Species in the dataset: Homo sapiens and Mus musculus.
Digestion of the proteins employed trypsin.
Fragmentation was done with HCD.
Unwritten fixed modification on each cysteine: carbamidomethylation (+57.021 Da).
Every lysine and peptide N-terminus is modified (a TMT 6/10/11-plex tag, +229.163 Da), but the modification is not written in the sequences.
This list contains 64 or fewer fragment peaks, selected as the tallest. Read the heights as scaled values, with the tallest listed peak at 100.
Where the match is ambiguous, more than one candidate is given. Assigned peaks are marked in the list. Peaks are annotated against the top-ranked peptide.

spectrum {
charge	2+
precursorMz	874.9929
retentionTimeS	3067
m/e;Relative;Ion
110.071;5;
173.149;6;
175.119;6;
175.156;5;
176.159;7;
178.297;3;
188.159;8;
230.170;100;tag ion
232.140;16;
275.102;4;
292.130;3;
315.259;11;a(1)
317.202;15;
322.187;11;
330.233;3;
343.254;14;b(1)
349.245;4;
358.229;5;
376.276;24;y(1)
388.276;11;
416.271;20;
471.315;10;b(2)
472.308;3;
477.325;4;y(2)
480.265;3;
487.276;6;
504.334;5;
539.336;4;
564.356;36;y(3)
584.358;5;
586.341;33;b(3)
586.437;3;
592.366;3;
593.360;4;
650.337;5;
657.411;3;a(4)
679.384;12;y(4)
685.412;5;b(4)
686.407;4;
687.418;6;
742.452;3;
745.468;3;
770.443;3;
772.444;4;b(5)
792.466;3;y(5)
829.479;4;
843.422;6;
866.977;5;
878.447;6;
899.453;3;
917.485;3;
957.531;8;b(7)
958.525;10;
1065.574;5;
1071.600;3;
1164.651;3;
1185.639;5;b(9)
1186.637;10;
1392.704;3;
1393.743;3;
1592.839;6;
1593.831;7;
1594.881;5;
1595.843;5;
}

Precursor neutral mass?
1747.971 Da, where the mass equals 2 times (m/z − 1.00728).

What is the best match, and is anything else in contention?
- LQDVSGQLN(deam)STK, probability 0.99

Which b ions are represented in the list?
b1, b2, b3, b4, b5, b7 and b9.